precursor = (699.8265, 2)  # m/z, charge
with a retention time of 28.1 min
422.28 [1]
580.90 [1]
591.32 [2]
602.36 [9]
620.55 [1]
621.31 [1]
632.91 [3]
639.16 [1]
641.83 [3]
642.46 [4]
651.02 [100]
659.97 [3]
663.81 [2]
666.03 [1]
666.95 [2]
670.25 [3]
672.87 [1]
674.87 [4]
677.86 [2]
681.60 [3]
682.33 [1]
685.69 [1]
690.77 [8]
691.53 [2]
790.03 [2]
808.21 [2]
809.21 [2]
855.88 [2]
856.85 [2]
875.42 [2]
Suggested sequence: S[+79.9663]RSLGGAVGSASGGR (low); or SRS[+79.9663]LGGAVGSASGGR (low)
Protein match: E3 ubiquitin-protein ligase ZNRF2 (Znrf2, Q71FD5)
Location: 73-87
Organism: Mus musculus
Observed mass: 1397.638 Da
Fragment ions, assuming the first: 591.32 -> y7, 651.02 -> parent-H3PO4++, 690.77 -> parent-H2O++, 808.21 -> b8

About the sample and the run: The sample under study is from Mus musculus. Sample conditions: run type: fraction series; material: testis; extract: phosphopeptides, SCX-IMAC enrichment; fraction: 10. Digestion of the proteins employed trypsin. Tandem mass spectra were obtained on LTQ Orbitrap by means of CID fragmentation. Fragment m/z values are accurate only to about 0.5.